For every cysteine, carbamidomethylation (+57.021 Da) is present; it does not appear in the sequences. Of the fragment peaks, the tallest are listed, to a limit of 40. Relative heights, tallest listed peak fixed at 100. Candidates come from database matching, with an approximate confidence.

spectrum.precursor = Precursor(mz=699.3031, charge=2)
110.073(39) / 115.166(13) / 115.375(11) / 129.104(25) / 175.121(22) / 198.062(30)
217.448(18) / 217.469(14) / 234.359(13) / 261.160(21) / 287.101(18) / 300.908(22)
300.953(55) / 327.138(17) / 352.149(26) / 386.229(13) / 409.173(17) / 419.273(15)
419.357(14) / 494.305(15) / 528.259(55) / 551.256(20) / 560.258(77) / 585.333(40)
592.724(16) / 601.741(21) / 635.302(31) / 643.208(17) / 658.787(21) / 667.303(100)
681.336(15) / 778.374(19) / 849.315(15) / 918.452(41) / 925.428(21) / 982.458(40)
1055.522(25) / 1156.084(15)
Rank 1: M(ox)MHGFNDVQM(ox)R
Confidence in the match: toss-up, 55%
Could also be: MM(ox)HGFNDVQM(ox)R, toss-up, 45%
The fragments leave the site open.
Source protein: Component of an iron-sulfur oxidase (lutB, A0A1D2KNF7)
Residues: 396-406
Precursor neutral mass: 1396.592 Da
Marked peaks for the leading candidate:
m/z 175.121: y1
m/z 925.428: y7
m/z 982.458: y8
m/z 560.258: y9++
m/z 849.315: b7
m/z 918.452: y8-CH4SO
m/z 528.259: y9-CH4SO++
m/z 551.256: y9-H2O++
m/z 352.149: b3-CH4SO
m/z 667.303: precursor-CH4SO++
m/z 110.073: imm H

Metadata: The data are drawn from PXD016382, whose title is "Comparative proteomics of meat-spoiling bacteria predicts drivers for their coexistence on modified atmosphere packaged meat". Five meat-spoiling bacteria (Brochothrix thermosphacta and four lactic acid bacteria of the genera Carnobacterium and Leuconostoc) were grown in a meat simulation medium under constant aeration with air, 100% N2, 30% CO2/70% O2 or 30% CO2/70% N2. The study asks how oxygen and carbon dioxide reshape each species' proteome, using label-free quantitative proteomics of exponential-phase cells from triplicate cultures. Conditions of this sample: material: bacterial cells; medium: meat simulation medium; time: exponential growth phase. Protein digestion was performed with trypsin. Measured on Q Exactive HF-X (HCD).